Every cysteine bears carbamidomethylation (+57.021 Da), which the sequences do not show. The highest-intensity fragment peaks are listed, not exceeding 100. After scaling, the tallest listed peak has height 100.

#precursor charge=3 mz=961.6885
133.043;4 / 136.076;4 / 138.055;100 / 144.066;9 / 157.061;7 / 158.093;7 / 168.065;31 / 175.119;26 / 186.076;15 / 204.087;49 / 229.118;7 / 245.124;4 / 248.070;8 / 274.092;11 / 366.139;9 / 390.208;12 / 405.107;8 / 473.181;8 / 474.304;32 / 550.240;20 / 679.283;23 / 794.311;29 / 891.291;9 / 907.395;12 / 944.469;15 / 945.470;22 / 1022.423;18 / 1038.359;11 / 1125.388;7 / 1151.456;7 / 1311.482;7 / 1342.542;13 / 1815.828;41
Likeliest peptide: DGYHDN[+0.9840]GMFSSSGESCEDIDECGTGR
Est. probability: 90%
Modified residues: deamidation on N6
Elemental formula: C112H163N33O51S3
Theoretical neutral mass: 2882.0338 Da
Mass error: +3.4 ppm
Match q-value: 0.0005
What each peak is: 133.04 is immonium C(cam), 136.08 is immonium Y, 158.09 is y1-NH3, 175.12 is y1, 390.21 is y4, 405.11 is internal CED, 473.18 is b4, 550.24 is y5, 679.28 is y6, 794.31 is y7, 891.29 is b8, 907.40 is y8, 1022.42 is y9, 1038.36 is b9, 1125.39 is b10, 1151.46 is y10, 1311.48 is y11

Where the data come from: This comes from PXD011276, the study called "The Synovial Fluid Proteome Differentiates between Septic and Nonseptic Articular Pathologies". Source organism: Equus caballus. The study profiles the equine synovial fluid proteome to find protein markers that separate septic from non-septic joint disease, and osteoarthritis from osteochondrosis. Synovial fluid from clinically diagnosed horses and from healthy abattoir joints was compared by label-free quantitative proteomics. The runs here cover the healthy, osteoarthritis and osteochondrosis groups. Experimental condition: material: synovial fluid; health: osteochondrosis; extract: ProteoMiner low-abundance protein enrichment, on-bead tryptic digest. Enzymatic digestion was performed using trypsin. The peptides were measured on Q Exactive.